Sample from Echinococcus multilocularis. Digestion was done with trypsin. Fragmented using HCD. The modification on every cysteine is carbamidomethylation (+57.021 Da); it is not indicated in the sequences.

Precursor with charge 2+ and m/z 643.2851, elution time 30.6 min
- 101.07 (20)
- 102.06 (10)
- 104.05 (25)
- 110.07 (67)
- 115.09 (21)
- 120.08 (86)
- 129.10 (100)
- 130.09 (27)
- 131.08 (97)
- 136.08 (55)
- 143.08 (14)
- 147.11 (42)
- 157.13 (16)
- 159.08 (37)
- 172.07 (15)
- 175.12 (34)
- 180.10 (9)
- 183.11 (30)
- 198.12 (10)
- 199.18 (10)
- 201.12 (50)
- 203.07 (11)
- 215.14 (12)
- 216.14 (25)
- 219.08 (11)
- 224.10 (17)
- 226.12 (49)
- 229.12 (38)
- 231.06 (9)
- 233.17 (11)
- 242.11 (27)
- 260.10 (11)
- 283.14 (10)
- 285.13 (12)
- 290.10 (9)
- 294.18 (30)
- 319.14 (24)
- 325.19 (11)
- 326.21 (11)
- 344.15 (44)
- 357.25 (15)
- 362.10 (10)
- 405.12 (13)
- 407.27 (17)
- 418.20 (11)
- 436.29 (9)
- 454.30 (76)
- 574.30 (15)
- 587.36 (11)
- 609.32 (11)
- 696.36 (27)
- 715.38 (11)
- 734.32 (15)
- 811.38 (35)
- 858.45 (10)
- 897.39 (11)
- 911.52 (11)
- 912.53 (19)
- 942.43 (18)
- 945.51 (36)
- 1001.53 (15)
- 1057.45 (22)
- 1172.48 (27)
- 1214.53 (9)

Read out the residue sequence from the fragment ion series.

The 2+ precursor at m/z 643.2851 corresponds to a neutral mass of 1284.556 Da.

Reading from the C-terminal end, the y series starts at water plus a proton (19.018):
y1 147.11: +128.09 = K
y2 294.18: +147.07 = F
y3 407.27: +113.09 = L/I
y5 609.32: +202.05 = possibly D + S (order not shown)
y6 696.36: +87.04 = S
y7 811.38: +115.02 = D
y8 942.43: +131.05 = M
y9 1057.45: +115.02 = D
y10 1172.48: +115.03 = D
Step from the last y ion to MH+: 113.08 = L/I

b ladder as read from the N-terminus, with a proton (1.007) as the base:
b2 229.12: +228.11 = possibly D + L/I, or E + V, or M + P (order not shown)
b3 344.15: +115.03 = D

Result: LDDMDS[202.05 Da]LFK, incomplete where a mass is shown. Each L may be isoleucine.

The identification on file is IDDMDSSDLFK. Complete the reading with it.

- SD: calculated 202.059, observed 202.05
Its calculated mass is 1284.554 Da, and the precursor gives 1284.556.

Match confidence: confident, 99%
Fragment annotation: 104.05 is M immonium, 120.08 is F immonium, 129.10 is y1-H2O, 130.09 is y1-NH3, 147.11 is y1, 201.12 is a2, 229.12 is b2, 290.10 is DSS internal, 294.18 is y2, 344.15 is b3, 362.10 is DDM internal, 405.12 is DSSD internal, 407.27 is y3, 609.32 is y5, 696.36 is y6, 811.38 is y7, 942.43 is y8, 1057.45 is y9, 1172.48 is y10